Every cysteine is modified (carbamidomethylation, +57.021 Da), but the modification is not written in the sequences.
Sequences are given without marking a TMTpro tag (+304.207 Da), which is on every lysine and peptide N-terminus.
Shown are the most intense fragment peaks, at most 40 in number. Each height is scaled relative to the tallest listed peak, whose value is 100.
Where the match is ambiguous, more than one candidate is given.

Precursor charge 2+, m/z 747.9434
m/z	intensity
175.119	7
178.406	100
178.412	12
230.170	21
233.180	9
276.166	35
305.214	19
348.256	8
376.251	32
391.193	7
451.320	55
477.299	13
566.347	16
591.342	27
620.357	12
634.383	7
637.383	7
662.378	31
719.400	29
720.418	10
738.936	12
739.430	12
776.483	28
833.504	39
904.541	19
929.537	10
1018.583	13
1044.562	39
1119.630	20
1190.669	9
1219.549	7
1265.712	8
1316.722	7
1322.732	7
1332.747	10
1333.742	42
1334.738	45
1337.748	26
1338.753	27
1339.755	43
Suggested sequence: ATNAGPLDK
Posterior probability: 99%
PTMs: only the fixed ones
Calculated mass: 1493.8699 Da
Precursor mass error: +1.6 ppm
Explained intensity: 49%
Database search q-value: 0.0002
Protein's organism: Homo sapiens
Measured neutral mass: 1493.872 Da
Assignments: 451.320: y1 | 833.504: y5 | 1044.562: b8 | 376.251: b1 | 662.378: b4 | 719.400: b5 | 776.483: y4 | 591.342: b3 | 1119.630: y8 | 305.214: cleaved tag | 904.541: y6 | 566.347: y2 | 477.299: b2 | 1018.583: y7 | 739.430: p-17^2 | 738.936: p-18^2 | 929.537: b7 | 348.256: a1 | 634.383: a4

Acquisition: In terms of species, the sample is from Homo sapiens. Digest: trypsin. MS2 spectra: HCD, acquired on Orbitrap Fusion Lumos.